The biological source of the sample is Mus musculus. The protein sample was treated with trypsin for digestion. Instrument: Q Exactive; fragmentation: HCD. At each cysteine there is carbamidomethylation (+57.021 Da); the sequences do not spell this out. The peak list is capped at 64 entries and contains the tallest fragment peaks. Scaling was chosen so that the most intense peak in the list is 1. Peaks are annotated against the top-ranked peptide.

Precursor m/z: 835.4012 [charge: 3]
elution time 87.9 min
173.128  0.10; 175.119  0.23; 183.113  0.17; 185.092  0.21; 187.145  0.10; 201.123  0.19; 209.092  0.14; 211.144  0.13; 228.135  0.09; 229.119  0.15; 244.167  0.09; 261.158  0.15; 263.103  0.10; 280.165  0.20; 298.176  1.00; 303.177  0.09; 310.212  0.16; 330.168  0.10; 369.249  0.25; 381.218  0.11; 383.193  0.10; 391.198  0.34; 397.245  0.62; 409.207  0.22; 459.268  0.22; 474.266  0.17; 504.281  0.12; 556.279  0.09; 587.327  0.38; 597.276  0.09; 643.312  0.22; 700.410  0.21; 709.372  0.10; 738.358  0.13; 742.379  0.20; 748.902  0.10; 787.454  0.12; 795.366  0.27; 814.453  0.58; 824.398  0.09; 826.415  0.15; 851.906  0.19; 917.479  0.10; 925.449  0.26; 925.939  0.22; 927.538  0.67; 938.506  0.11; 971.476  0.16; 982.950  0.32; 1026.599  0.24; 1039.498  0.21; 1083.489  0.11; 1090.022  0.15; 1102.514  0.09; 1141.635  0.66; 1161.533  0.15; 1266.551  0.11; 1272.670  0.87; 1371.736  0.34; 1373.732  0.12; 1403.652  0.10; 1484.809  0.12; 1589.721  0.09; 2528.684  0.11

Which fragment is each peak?
175.119 [y1] | 209.092 [b2-H2O] | 298.176 [a3] | 330.168 [TLD internal] | 409.207 [b4-H2O] | 795.366 [y13²⁺] | 851.906 [y14²⁺] | 917.479 [y7] | 925.449 [y15²⁺] | 982.950 [y16²⁺] | 1039.498 [y17²⁺] | 1090.022 [y18²⁺] | 1161.533 [y9] | 1403.652 [y11] | 1589.721 [y13]

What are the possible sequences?
EPVTLDFLDAELEDENKEEIR
Posterior probability: 0.90
Likely also present: SPLVMDVLNIQGVQR, 2+, precursor 834.97. Ions: 185.092 [b2] | 303.177 [y2] | 397.245 [b4] | 459.268 [y4] | 587.327 [y5] | 643.312 [b6] | 700.410 [y6] | 742.379 [b7] | 814.453 [y7] | 927.538 [y8] | 1026.599 [y9] | 1141.635 [y10] | 1272.670 [y11] | 1371.736 [y12]